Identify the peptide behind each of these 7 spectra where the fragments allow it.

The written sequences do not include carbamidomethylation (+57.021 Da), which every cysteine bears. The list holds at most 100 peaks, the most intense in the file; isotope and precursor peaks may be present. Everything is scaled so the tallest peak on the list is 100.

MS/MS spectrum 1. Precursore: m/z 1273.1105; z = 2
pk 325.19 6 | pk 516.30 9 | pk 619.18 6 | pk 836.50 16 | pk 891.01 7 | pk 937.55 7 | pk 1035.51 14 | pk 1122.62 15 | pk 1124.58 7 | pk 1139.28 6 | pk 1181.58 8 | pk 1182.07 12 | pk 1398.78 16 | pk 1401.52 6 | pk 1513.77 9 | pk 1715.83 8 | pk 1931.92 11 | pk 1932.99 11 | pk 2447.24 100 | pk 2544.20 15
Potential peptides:
  LS(ph)PVHSEMADYINATPSTLLGSR(+6) | 0.80
  LSPVHS(ph)EMADYINATPSTLLGSR(+6) | 0.10
Same sequence; the site is what is uncertain.
Organism: Homo sapiens
Fragment matches for the leading candidate: y3 325.19, b5-H3PO4 516.30, y8 836.50, y9 937.55, y11 1122.62, y13 1398.78, y14 1513.77, y18 1931.92

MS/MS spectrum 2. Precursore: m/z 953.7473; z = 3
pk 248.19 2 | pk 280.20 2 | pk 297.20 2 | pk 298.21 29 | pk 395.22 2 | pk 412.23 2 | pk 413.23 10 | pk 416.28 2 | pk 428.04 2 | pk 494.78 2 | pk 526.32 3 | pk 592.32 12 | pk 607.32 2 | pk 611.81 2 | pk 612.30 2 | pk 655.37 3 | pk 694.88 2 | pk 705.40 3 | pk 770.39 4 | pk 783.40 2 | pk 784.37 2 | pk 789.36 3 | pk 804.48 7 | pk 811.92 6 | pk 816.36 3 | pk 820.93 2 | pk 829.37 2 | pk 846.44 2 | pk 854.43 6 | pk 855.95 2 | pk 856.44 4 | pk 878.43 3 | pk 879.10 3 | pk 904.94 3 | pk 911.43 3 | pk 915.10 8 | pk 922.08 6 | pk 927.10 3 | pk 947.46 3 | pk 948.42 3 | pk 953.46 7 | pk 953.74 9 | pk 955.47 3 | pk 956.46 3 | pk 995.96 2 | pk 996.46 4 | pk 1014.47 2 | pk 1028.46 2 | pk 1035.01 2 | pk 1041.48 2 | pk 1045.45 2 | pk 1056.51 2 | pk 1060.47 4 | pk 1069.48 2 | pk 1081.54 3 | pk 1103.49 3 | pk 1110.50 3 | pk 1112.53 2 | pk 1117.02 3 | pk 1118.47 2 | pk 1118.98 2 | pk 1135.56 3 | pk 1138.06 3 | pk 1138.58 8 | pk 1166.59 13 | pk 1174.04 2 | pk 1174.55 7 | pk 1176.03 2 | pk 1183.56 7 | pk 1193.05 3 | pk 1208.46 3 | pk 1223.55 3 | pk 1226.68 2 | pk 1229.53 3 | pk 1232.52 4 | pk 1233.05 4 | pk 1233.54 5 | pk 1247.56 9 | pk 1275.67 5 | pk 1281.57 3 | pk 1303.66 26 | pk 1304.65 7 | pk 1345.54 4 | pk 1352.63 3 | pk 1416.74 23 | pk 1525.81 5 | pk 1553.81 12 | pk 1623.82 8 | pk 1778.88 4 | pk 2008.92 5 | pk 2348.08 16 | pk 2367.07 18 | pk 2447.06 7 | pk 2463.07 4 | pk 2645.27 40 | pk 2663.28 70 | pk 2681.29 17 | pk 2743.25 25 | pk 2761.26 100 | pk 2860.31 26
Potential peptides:
  R(+6)NTVDLVTTCHIHS(ph)S(ph)SDDEIDFK(+4) | 0.60
  R(+6)NTVDLVTTCHIHS(ph)SS(ph)DDEIDFK(+4) | 0.35
Same sequence; the site is what is uncertain.
Organism: Homo sapiens
Fragment matches for the leading candidate: y2-H2O 280.20, y2 298.21, y3-H2O 395.22, y3 413.23, b9-H2O++ 494.78, y4 526.32, b5 592.32, y5 655.37, b6 705.40, y6 770.39, b7 804.48, b14-H3PO4++ 811.92, b17-H3PO4++ 996.46, y9-H3PO4 1041.48, b17++ 1045.45, b19-H3PO4++ 1118.47, b10 1166.59, b21-H3PO4++ 1232.52, a11 1275.67, b11 1303.66, y11-H3PO4 1345.54, b12 1416.74, a13 1525.81, b13 1553.81

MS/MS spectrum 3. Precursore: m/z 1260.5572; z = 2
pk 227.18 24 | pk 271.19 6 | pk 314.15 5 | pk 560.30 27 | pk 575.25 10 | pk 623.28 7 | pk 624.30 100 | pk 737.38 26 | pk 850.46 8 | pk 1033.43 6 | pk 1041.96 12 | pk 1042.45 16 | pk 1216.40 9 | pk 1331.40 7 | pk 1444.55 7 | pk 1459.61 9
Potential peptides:
  ILLPSFQDS(ph)EDDDDILPNM(ox)DK(+4) | 0.35
  ILLPS(ph)FQDSEDDDDILPNM(ox)DK(+4) | 0.25
Same sequence; the site is what is uncertain.
Fragment matches for the leading candidate: b2 227.18, y5-CH4SO 560.30, y5 624.30, y6 737.38, y7 850.46

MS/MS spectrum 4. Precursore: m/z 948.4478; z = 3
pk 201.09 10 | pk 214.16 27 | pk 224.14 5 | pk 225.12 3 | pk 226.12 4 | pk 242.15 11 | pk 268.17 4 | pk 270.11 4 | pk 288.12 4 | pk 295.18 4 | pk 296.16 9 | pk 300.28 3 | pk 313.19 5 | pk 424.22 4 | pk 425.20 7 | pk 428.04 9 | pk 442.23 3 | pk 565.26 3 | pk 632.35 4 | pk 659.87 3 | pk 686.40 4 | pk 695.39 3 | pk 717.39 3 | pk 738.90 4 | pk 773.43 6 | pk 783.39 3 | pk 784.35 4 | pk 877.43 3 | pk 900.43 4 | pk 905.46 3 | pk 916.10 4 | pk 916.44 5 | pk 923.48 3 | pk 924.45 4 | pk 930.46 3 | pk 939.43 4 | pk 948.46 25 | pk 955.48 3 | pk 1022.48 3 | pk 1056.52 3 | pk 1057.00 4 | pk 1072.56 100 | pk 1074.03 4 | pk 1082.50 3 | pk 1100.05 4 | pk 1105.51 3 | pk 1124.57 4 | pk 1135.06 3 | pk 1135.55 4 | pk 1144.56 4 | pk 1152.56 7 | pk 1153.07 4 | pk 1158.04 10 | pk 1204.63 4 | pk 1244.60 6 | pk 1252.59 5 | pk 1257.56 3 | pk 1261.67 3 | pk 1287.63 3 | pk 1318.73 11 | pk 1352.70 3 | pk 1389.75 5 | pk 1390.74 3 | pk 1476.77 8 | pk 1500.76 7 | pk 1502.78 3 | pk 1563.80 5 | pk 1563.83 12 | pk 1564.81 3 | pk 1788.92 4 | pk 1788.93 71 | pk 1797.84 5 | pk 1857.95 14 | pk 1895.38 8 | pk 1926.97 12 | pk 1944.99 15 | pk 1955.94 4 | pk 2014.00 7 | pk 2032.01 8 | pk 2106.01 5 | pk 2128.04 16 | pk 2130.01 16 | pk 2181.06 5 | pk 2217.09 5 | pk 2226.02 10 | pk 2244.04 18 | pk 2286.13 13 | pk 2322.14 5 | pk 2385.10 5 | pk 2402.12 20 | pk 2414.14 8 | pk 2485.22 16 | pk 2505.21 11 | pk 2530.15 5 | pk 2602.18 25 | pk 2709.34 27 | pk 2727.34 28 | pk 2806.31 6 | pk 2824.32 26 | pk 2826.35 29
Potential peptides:
  QIAESANSSS(ph)PQSSAGGK(+4)PAMSYASALR(+6) | 0.90
  QIAESANSS(ph)SPQSSAGGK(+4)PAMSYASALR(+6) | 0.05
Same sequence; the site is what is uncertain.
Explained intensity: 56%
Organism: Homo sapiens
Fragment matches for the leading candidate: int AE 201.09, a2 214.16, b2-H2O 224.14, b2-NH3 225.12, int PQ 226.12, b2 242.15, int AES-H2O 270.11, int AES 288.12, b3-H2O 295.18, b3-NH3 296.16, b3 313.19, b4-H2O 424.22, b4-NH3 425.20, b4 442.23, y13++ 659.87, y6 686.40, y14++ 695.39, y15++ 738.90, y7 773.43, b8-NH3 784.35, y21-H2O++ 1056.52, y21-NH3++ 1057.00, y10 1072.56, y24-H3PO4++ 1152.56, y23++ 1158.04, y26-H3PO4++ 1252.59, y25-NH3++ 1257.56, y13 1318.73, y14 1389.75, y15 1476.77, y16 1563.83, y18 1788.93, y19-H3PO4 1857.95, y20-H3PO4 1944.99, y19 1955.94, y21-H3PO4 2032.01, y21 2130.01, y23-H3PO4 2217.09, y22-H2O 2226.02, y22 2244.04, y24-NH3 2385.10, y24 2402.12, y26 2602.18

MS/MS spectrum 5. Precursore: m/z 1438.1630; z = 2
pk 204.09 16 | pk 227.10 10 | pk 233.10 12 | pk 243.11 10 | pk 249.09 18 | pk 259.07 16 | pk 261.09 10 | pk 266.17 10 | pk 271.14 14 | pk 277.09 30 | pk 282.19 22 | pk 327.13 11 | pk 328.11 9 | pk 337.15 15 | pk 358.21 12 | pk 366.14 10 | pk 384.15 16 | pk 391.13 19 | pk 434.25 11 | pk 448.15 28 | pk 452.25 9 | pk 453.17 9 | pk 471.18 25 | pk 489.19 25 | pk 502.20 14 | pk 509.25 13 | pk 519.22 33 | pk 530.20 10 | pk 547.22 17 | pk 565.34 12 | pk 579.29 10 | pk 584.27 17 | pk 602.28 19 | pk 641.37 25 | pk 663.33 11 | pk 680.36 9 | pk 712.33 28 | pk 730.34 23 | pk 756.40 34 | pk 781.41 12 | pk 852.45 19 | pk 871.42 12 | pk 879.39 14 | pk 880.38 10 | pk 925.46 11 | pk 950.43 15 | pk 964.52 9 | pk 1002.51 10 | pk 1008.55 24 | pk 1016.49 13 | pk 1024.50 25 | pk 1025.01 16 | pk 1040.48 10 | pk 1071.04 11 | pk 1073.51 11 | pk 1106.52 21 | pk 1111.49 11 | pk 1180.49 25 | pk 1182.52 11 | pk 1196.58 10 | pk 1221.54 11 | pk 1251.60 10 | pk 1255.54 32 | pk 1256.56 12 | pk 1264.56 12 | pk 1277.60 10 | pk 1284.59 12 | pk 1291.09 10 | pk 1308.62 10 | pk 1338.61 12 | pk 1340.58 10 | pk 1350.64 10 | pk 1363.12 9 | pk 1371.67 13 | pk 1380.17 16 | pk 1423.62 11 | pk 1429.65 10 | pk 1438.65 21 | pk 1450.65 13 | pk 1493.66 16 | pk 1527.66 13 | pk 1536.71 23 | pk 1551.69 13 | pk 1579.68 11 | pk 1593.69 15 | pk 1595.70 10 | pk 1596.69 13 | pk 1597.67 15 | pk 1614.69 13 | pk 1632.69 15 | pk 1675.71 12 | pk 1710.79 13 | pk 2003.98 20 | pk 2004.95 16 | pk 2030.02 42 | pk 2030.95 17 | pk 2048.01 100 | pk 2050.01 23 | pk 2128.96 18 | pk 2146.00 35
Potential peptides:
  SGTQDIQPGPLFNNNADGVATDITS(ph)TR(+6) | 0.80
  SGTQDIQPGPLFNNNADGVATDIT(ph)STR(+6) | 0.10
  SGTQDIQPGPLFNNNADGVATDITST(ph)R(+6) | 0.05
Same sequence; the site is what is uncertain.
Organism: Homo sapiens
Fragment matches for the leading candidate: y2 282.19, y4-H3PO4 452.25, b5-H2O 471.18, b5 489.19, y5-H3PO4 565.34, b6-H2O 584.27, b6 602.28, y6-H3PO4 680.36, b7-H2O 712.33, b7 730.34, y7-H3PO4 781.41, y8-H3PO4 852.45, y7 879.39, y8 950.43, y10-H3PO4 1008.55, y20-H3PO4++ 1024.50, y20-H3PO4++ iso1 1025.01, y20++ 1073.51, y10 1106.52, y11 1221.54, y23++ 1251.60, prec-NH3++ 1429.65, y19-H2O 2030.95, y20-H3PO4 2048.01, y20-NH3 2128.96, y20 2146.00

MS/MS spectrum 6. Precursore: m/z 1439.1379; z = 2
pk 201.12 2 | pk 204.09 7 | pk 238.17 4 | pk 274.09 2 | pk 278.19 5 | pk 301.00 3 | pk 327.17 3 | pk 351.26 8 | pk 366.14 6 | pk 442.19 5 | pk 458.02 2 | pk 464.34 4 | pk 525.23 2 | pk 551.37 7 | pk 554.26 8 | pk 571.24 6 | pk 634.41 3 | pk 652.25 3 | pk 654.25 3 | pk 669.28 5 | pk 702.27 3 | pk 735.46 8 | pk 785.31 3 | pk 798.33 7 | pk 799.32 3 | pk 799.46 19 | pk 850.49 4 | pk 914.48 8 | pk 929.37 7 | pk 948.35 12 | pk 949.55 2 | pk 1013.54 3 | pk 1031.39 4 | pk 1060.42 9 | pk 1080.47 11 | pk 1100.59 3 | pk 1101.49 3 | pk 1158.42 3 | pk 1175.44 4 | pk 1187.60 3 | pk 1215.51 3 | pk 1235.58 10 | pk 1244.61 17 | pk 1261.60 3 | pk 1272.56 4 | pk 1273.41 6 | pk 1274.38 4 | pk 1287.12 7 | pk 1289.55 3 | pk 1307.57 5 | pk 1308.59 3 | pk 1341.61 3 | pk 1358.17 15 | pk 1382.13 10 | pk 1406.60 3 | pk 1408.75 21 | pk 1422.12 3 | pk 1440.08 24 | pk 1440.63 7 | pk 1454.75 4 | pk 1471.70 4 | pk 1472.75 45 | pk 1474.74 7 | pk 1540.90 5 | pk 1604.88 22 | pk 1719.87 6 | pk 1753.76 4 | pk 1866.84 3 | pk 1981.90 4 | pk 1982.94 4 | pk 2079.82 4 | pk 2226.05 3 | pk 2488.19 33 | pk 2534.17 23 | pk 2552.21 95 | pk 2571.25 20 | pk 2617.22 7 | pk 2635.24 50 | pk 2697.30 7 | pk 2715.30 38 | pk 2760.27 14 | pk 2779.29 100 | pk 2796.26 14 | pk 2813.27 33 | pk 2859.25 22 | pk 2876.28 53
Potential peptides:
  S(ph)GTPTQDEMMDK(+4)PTSSSVDTM(ox)SLLSK(+4) | 0.95
  SGT(ph)PTQDEMMDK(+4)PTSSSVDTM(ox)SLLSK(+4) | 0.05
Same sequence; the site is what is uncertain.
Explained intensity: 42%
Organism: Homo sapiens
Fragment matches for the leading candidate: y2 238.17, int PTQ 327.17, y3 351.26, int PTQD 442.19, y4 464.34, y5 551.37, b6-H3PO4 554.26, int PTQDE 571.24, y6-CH4SO 634.41, b7-H3PO4 669.28, int PTQDEM 702.27, y7-CH4SO 735.46, b8-H3PO4 798.33, y7 799.46, y8-CH4SO 850.49, y8 914.48, b9-H3PO4 929.37, y9-CH4SO 949.55, y9 1013.54, b19-NH3++ 1031.39, b10-H3PO4 1060.42, y10 1100.59, b11-H3PO4 1175.44, y11 1187.60, b11 1273.41, b12-H3PO4 1307.57, y14-CH4SO 1408.75, y14-H2O 1454.75, y14 1472.75, y15 1604.88, y16 1719.87, y20 2226.05, y23-H2O 2534.17, y23 2552.21, y24-H2O 2635.24

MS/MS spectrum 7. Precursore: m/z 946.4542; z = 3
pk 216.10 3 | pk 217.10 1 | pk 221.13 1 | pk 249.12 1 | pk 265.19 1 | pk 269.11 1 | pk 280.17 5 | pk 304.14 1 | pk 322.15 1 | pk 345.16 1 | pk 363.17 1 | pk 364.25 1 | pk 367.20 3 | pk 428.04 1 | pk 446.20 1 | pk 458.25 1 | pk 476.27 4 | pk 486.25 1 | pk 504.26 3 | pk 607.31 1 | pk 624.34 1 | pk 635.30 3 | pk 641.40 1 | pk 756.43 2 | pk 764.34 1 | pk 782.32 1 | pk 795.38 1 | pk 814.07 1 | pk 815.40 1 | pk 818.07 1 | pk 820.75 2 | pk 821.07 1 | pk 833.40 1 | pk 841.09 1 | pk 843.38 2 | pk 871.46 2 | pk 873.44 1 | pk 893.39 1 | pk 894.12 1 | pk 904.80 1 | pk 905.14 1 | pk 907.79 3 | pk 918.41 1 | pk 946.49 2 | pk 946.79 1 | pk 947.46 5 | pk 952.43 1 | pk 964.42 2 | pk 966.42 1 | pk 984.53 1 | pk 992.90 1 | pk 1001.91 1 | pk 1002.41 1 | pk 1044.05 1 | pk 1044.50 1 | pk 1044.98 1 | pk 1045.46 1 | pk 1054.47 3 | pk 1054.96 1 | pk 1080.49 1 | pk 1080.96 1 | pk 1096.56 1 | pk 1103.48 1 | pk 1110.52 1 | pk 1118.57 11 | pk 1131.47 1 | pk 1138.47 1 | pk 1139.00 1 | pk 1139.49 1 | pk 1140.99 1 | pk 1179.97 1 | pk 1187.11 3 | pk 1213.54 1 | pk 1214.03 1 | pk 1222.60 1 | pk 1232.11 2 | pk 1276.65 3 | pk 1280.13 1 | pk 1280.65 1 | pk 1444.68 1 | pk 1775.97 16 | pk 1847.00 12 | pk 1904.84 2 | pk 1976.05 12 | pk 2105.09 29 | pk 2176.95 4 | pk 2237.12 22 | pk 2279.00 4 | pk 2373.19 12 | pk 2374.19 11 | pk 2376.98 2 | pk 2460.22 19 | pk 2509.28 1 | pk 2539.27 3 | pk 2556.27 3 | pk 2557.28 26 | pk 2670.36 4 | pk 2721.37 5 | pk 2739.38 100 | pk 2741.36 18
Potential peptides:
  S(ph)LPSHMEEAPNVFQLYQR(+6)PTSASR(+6) | 0.90
Explained intensity: 43%
Organism: Homo sapiens
Fragment matches: int HM 269.11, b3-H3PO4 280.17, int PSH-H2O 304.14, int PSH 322.15, b4-H3PO4 367.20, b5-H3PO4 504.26, y6 624.34, b6-H3PO4 635.30, b7-H3PO4 764.34, b8-H3PO4 893.39, b9-H3PO4 964.42, y18-H2O++ 1044.05, y19++ 1118.57, b23-H3PO4++ 1280.13, y15 1775.97, y16 1847.00, y17 1976.05, y18 2105.09, y20 2373.19, y20 iso1 2374.19, y21 2460.22, y22-H2O 2539.27, y22 2557.28, y23 2670.36

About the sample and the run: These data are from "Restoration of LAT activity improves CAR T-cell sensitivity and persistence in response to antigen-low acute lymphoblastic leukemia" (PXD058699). Species sampled: Homo sapiens. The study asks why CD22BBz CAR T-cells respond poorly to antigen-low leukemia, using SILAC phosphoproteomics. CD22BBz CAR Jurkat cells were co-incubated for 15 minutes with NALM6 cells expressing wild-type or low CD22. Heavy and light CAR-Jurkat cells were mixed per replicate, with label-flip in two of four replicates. SDS/TCEP lysis, SP3 digestion with Lys-C/trypsin, TiO2 then Fe-NTA phosphopeptide enrichment, high-pH C18 fractionation into 12 concatenated fractions; SILAC (light/medium/heavy) analysed on Q Exactive HF-X. Enzyme used for proteolysis: trypsin. The measurements were made on Q Exactive HF-X. Fragments with a clear isotope pattern were recalculated as singly charged ions.